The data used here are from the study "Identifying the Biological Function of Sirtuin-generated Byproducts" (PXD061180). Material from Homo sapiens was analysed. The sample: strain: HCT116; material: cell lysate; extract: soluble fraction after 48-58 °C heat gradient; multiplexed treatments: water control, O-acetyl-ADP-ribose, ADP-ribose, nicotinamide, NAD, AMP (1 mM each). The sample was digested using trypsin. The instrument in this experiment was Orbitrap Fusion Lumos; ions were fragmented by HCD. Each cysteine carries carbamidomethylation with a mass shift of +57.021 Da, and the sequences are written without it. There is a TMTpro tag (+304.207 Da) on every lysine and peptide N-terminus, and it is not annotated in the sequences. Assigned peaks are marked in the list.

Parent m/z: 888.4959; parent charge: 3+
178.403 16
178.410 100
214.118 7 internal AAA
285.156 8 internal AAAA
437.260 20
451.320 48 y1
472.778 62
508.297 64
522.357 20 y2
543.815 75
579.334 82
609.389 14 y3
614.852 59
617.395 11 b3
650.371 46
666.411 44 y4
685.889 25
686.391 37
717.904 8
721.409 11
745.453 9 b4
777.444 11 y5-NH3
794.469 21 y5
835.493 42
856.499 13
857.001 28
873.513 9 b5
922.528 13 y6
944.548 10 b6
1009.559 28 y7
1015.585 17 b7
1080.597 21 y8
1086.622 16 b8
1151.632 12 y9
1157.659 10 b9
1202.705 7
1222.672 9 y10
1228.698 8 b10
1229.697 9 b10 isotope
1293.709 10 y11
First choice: LAQQQAAAAAAAAAAASQQGSAK - 0.99
Modifications: only the fixed ones
Theoretical neutral mass: 2662.4648 Da
Intensity explained: 34%
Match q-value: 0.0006
Protein: F-box-like/WD repeat-containing protein TBL1XR1 (TBL1XR1, Q9BZK7)
Position in protein: 103-125